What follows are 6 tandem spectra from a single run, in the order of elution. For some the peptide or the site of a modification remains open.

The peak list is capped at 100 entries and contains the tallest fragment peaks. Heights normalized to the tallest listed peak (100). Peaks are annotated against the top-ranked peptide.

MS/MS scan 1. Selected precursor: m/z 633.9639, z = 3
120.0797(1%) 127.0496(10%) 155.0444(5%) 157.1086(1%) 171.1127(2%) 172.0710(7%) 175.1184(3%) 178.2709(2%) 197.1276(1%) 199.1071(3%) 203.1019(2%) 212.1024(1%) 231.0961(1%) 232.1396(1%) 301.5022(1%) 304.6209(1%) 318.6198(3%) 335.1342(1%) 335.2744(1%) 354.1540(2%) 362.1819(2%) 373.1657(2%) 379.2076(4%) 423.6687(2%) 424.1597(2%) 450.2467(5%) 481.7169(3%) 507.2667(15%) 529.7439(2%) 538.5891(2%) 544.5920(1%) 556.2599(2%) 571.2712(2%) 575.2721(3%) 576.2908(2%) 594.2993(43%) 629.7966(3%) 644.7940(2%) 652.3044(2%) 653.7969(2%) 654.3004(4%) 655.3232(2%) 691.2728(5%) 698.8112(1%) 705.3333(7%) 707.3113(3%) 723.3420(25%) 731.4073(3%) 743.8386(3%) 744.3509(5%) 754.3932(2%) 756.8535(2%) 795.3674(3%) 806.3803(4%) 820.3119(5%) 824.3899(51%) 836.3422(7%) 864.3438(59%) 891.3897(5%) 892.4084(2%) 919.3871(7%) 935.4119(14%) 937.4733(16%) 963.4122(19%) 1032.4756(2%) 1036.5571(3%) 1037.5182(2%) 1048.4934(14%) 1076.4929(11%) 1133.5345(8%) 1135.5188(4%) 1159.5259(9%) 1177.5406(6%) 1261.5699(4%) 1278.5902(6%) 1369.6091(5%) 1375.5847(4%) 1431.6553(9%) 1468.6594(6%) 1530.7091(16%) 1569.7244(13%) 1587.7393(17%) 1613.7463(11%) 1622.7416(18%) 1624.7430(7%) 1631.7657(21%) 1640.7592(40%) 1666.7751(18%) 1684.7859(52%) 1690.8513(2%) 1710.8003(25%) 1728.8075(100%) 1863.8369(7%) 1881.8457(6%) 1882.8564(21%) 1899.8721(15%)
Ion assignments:
- y1 +R, 175.1184
- y2 +G, 232.1396
- y3 +F, 379.2076
- y4 +A, 450.2467
- y5 +G, 507.2667
- y6 +S, 594.2993
- y7 +E, 723.3420
- y8 +T, 824.3899
- y9 +L, 937.4733
- y10 +V, 1036.5571
- y13 +E[Cation:Ca]VE, 1431.6553
- y14 +V, 1530.7091
- y15 +T, 1631.7657
- y15+++, 544.5920
- y16 +P, 1728.8075
- b2 +GN, 172.0710
- b8, 864.3438
- b9 +V, 963.4122
- b10 +L, 1076.4929
- b11 +T, 1177.5406
- y1-H2O, 157.1086
- y6-H2O, 576.2908
- y7-H2O, 705.3333
- y8-H2O, 806.3803
- y13-H2O++, 707.3113
- y14-H2O++, 756.8535
- y15-H2O, 1613.7463
- y16-H2O, 1710.8003
- b2-NH3, 155.0444
- b11-H2O, 1159.5259
- b13-H2O, 1375.5847
- a8, 836.3422
- a9, 935.4119
- a10, 1048.4934
- precursor, 1899.8721
- internal PT-CO, 171.1127
- internal PT, 199.1071
- internal TE-CO, 203.1019
- internal NP, 212.1024
- internal TE, 231.0961
- Imm-F, 120.0797
Proposed sequence: GNPTVEVEVLTESGAFGR + a calcium ion in place of two protons (+37.947 Da) (site open) (confidence 0.90)
Neutral mass: 1898.870 Da

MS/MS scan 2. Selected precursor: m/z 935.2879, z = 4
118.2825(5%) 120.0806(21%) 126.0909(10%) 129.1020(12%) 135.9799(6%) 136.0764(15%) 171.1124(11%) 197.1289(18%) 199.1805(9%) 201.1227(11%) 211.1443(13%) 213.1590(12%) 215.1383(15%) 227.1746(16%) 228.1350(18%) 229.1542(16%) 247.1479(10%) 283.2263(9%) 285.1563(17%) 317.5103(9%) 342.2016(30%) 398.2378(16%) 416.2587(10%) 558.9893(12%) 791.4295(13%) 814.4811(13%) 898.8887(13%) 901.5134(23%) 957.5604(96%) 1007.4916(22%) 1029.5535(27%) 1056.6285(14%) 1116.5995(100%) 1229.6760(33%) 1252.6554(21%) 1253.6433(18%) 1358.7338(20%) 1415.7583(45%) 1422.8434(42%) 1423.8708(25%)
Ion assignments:
- y8, 957.5604
- y9 +V, 1056.6285
- y13, 1422.8434
- b2 +GI, 171.1124
- b3 +N, 285.1563
- b4 +I, 398.2378
- y1-H2O, 129.1020
- Imm-K(ac)-NH3, 126.0909
Proposed sequence: GINIIIAGAGGAAHLPGM[Oxidation]VASLTTLPVIGVPIETK[Acetyl]SLK (confidence 0.20) / GINIIIAGAGGAAHLPGM[Oxidation]VASLTTLPVIGVPIETKSLK[Acetyl] (confidence 0.05)
The doubt is over which residue is modified.
Neutral mass: 3737.122 Da

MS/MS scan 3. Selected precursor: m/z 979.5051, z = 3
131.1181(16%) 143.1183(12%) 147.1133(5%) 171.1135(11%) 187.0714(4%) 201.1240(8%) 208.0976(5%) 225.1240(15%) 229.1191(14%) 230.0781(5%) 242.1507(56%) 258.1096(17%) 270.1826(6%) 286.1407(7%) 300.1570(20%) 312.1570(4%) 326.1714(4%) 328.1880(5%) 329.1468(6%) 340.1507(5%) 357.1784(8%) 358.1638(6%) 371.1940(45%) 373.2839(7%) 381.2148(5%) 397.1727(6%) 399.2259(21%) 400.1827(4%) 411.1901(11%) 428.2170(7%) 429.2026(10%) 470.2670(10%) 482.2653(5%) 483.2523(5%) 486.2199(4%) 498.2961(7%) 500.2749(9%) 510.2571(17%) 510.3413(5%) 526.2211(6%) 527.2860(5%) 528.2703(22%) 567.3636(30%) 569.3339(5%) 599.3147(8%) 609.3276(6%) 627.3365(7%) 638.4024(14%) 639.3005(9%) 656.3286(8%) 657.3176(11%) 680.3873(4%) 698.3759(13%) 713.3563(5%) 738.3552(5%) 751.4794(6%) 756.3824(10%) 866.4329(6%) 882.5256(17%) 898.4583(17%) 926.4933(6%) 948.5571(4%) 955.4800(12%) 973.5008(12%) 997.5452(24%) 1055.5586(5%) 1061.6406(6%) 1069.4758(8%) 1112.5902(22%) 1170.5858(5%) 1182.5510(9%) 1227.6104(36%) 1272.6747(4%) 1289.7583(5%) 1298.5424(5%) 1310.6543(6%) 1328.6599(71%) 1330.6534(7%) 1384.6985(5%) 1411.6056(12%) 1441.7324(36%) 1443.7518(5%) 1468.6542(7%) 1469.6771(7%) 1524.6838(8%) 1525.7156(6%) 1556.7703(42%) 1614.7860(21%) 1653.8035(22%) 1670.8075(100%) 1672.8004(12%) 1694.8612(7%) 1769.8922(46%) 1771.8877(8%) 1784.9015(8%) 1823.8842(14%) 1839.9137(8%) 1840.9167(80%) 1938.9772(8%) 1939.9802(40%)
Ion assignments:
- y1 +K, 147.1133
- y3 +LL, 373.2839
- y4 +H[Carbamidomethyl], 567.3636
- y5 +A, 638.4024
- y6 +L, 751.4794
- y7 +M, 882.5256
- y8 +D, 997.5452
- y9 +D, 1112.5902
- y10 +D, 1227.6104
- y11 +T, 1328.6599
- y12 +L, 1441.7324
- y13 +D, 1556.7703
- y14 +N, 1670.8075
- y15 +V, 1769.8922
- y16 +A, 1840.9167
- b2 +IQ, 242.1507
- b3 +E, 371.1940
- b4 +V, 470.2670
- b5 +E, 599.3147
- b6 +G, 656.3286
- b8 +LE, 898.4583
- b18, 1939.9802
- y11-H2O, 1310.6543
- y14-NH3, 1653.8035
- y16-NH3, 1823.8842
- b2-NH3, 225.1240
- b6-NH3, 639.3005
- b24-NH3++, 1330.6534
- precursor-H2O+++, 973.5008
- internal GL-CO, 143.1183
- internal GL, 171.1135
- internal EG, 187.0714
- internal EV-CO, 201.1240
- internal EV, 229.1191
- internal ND, 230.0781
- internal QE, 258.1096
- internal VVA, 270.1826
- internal VEG, 286.1407
- internal EGL, 300.1570
- internal EVV, 328.1880
- internal VND, 329.1468
- internal EVE-H2O, 340.1507
- internal QEV, 357.1784
- internal EVE, 358.1638
- internal VEGL, 399.2259
- internal AVND, 400.1827
- internal EGLE, 429.2026
- internal QEVE, 486.2199
Proposed sequence: IQEVEGLEVVAVNDLTDDDMLAH[Carbamidomethyl]LLK (confidence 0.75)
Neutral mass: 2935.493 Da

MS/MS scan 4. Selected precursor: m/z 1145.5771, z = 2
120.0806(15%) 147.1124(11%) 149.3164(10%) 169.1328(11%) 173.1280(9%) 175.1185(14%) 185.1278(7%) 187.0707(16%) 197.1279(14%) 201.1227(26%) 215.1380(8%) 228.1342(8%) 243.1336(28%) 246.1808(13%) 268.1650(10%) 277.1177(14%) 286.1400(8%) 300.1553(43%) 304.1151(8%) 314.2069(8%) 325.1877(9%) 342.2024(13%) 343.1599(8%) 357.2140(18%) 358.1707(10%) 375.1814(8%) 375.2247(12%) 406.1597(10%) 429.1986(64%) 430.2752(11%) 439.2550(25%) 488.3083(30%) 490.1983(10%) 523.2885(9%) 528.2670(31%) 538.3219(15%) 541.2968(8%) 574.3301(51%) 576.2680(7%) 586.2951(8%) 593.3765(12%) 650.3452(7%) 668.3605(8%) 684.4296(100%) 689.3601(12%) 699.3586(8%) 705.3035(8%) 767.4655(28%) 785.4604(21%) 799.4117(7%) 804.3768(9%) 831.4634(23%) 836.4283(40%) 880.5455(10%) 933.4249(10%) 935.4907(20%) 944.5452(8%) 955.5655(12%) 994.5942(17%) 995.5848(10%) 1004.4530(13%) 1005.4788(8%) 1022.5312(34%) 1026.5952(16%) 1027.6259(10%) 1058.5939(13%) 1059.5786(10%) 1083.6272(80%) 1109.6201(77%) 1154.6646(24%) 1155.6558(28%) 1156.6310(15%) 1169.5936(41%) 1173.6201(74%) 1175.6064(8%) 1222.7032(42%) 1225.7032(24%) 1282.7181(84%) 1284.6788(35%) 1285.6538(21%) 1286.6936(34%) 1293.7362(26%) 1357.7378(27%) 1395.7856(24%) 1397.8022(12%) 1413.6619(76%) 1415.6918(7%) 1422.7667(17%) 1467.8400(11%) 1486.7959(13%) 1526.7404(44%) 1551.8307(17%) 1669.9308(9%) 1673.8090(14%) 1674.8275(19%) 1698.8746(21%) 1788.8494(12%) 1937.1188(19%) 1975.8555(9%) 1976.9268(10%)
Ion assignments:
- y1 +K, 147.1124
- y2 +V, 246.1808
- y3 +E, 375.2247
- y4 +L, 488.3083
- y6 +PV, 684.4296
- y7 +M[Oxidation], 831.4634
- y8 +I, 944.5452
- y9 +N, 1058.5939
- y10 +N[Deamidated], 1173.6201
- y11 +I, 1286.6936
- y12 +A, 1357.7378
- y13 +E, 1486.7959
- b2 +DA, 187.0707
- b3 +L, 300.1553
- b4 +E, 429.1986
- b5 +V, 528.2670
- b7 +FE, 804.3768
- b8 +E, 933.4249
- b9 +A, 1004.4530
- y3-H2O, 357.2140
- y7-CH4SO, 767.4655
- y8-CH4SO, 880.5455
- y9-CH4SO, 994.5942
- y10-CH4SO, 1109.6201
- y11-CH4SO, 1222.7032
- y12-CH4SO, 1293.7362
- y14-CH4SO, 1551.8307
- y14-H2O++, 799.4117
- internal LEV, 342.2024
- internal IN[Deamidated]N, 343.1599
- internal FEE, 406.1597
- internal PVLE, 439.2550
- internal N[Deamidated]NIM[Oxidation], 490.1983
- internal PVLEV, 538.3219
- Imm-F, 120.0806
Proposed sequence: DALEVFEEAIN[Deamidated]NIM[Oxidation]PVLEVK (confidence 0.65) / DALEVFEEAINN[Deamidated]IM[Oxidation]PVLEVK (confidence 0.30)
The doubt is over which residue is modified.
Neutral mass: 2289.140 Da

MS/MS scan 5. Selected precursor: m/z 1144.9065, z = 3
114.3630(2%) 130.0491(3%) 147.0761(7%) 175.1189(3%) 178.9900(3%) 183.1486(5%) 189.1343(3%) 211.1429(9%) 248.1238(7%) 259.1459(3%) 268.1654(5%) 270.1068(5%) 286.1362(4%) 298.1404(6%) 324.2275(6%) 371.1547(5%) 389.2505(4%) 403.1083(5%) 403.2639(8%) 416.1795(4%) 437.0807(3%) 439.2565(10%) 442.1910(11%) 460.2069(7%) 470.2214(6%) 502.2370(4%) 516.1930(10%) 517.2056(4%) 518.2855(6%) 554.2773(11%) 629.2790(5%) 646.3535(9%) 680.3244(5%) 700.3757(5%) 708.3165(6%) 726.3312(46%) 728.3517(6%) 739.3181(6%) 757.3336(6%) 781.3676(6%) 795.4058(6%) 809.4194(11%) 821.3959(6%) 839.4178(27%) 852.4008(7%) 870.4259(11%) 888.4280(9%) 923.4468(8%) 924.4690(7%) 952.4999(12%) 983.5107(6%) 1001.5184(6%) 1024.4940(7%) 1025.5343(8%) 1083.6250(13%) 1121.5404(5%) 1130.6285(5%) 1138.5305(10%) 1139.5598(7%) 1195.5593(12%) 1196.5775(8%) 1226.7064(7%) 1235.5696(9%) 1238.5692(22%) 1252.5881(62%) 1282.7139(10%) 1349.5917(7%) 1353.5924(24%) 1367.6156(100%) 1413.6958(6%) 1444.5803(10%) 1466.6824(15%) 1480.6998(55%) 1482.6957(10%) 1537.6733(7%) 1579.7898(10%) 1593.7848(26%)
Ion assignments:
- y1 +R, 175.1189
- y3 +TI, 389.2505
- y4 +D[Methyl], 518.2855
- y5 +Q, 646.3535
- y6 +Y, 809.4194
- y7 +N, 923.4468
- y8 +T, 1024.4940
- y9 +N, 1138.5305
- y10 +G, 1195.5593
- y11 +G, 1252.5881
- y12 +D, 1367.6156
- y13 +I, 1480.6998
- y14 +L, 1593.7848
- b5, 460.2069
- b9, 888.4280
- b10 +L, 1001.5184
- y9-NH3, 1121.5404
- y11-NH3, 1235.5696
- y12-H2O, 1349.5917
- b3-H2O, 270.1068
- b5-H2O, 442.1910
- b8-H2O, 757.3336
- b9-H2O, 870.4259
- b10-H2O, 983.5107
- internal LP-CO, 183.1486
- internal LP, 211.1429
- internal LLP, 324.2275
- internal DDGD, 403.1083
- internal PLLD, 439.2565
- internal PLLDD, 554.2773
Proposed sequence: ATDATIDSLLPLLDDGDILIDGGNTNYQD[Methyl]TIR (confidence 0.60) / ATDATIDSLLPLLDDGDILIDGGNTNYQDTIR[Methyl] (confidence 0.25)
The doubt is over which residue is modified.
Neutral mass: 3431.698 Da

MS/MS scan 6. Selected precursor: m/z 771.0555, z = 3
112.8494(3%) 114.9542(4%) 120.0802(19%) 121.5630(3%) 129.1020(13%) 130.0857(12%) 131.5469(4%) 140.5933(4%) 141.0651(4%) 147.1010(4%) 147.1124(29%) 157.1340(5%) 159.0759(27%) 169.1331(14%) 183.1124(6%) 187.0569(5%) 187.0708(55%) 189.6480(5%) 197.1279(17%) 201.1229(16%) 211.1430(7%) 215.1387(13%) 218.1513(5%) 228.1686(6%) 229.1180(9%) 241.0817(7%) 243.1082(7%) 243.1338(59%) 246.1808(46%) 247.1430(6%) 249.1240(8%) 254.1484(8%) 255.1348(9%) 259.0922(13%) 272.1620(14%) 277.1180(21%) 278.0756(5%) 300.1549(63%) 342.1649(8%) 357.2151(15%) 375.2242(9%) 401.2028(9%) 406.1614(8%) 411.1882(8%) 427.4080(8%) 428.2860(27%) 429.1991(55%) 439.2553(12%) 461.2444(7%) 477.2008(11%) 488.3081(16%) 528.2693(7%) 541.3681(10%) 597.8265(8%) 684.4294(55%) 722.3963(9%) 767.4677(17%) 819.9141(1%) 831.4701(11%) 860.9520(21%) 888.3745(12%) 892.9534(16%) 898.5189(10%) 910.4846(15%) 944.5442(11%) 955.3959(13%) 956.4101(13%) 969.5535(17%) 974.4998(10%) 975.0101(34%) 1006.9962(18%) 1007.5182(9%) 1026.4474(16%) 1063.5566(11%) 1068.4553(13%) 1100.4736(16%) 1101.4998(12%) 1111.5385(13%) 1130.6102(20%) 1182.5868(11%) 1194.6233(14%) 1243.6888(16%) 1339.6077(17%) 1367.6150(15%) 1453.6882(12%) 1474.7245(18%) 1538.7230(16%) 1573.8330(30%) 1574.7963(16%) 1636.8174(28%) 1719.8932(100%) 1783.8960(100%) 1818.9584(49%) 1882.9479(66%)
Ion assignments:
- y1 +K, 147.1124
- y2 +V, 246.1808
- y3 +E, 375.2242
- y4 +L, 488.3081
- y6 +PV, 684.4294
- y7 +M[Oxidation], 831.4701
- y8 +I, 944.5442
- y14, 1636.8174
- y15 +F, 1783.8960
- y16 +V, 1882.9479
- b2 +DA, 187.0708
- b3 +L, 300.1549
- b4 +E, 429.1991
- b5 +V, 528.2693
- b8 +FE[Cation:Na]E, 955.3959
- b9 +A, 1026.4474
- b12 +INN, 1367.6150
- y1-H2O, 129.1020
- y1-NH3, 130.0857
- y2-H2O, 228.1686
- y3-H2O, 357.2151
- y7-CH4SO, 767.4677
- y15-CH4SO, 1719.8932
- y16-CH4SO, 1818.9584
- b4-H2O, 411.1882
- a2, 159.0759
- a3, 272.1620
- a4, 401.2028
- a12, 1339.6077
- internal PV-CO, 169.1331
- internal PV, 197.1279
- internal EV-CO, 201.1229
- internal LE-CO, 215.1387
- internal EV, 229.1180
- internal LE, 243.1338
- internal VF, 247.1430
- internal PVLE, 439.2553
- Imm-F, 120.0802
Proposed sequence: DALEVFEEAINNIM[Oxidation]PVLEVK and a sodium ion in place of a proton (+21.982 Da), position not fixed by the fragments (confidence 0.90)
Neutral mass: 2310.145 Da

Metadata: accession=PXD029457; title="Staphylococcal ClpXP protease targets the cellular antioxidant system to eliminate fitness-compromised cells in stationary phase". Sampled organism(s): Staphylococcus aureus. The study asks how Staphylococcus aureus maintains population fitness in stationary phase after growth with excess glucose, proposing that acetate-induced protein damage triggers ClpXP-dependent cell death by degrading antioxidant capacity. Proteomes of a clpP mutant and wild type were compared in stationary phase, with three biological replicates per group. Digested with trypsin. MS used: Orbitrap Fusion Lumos.